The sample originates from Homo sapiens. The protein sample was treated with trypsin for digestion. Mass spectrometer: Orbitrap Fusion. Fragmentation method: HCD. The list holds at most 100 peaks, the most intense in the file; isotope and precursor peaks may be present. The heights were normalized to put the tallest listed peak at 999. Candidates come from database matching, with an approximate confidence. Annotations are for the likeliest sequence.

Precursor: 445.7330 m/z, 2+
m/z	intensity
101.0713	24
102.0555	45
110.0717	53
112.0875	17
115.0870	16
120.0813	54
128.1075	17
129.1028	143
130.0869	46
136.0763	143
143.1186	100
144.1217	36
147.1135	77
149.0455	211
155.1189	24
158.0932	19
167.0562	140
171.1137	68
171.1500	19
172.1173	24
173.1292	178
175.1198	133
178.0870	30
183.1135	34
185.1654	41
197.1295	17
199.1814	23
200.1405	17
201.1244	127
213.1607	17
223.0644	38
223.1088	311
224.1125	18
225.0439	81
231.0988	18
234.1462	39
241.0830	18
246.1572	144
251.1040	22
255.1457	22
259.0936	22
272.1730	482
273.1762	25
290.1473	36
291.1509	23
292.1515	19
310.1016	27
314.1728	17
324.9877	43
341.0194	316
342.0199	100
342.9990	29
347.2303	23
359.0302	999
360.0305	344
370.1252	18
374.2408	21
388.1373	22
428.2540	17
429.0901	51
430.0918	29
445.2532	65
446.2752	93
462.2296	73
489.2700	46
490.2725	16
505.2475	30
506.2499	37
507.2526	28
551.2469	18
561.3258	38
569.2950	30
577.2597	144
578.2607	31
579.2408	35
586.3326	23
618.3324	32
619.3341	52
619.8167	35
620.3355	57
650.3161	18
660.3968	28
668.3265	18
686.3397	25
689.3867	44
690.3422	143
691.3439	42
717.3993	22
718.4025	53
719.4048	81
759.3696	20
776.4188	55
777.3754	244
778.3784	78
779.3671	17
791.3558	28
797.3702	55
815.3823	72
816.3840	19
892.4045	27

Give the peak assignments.
223.1088 y4-NH3²⁺, 777.3754 y7, 173.1292 a2, 577.2597 y5, 246.1572 y2, 690.3422 y6, 175.1198 y1, 201.1244 b2, 778.3784 y7 iso1, 462.2296 y4, 691.3439 y6 iso1, 183.1135 b2-H2O, 578.2607 y5 iso1, 759.3696 y7-H2O, 158.0932 y1-NH3, 112.0875 R-NH3 immonium

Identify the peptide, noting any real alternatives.
LSLDTDAR
Assignment confidence: 0.99
Other possibilities: none

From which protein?
SAFB-like transcription modulator (SLTM, Q9NWH9), residues 747 to 754.

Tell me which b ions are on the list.
b2.

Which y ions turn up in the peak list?
y1, y2, y4, y5, y6 and y7.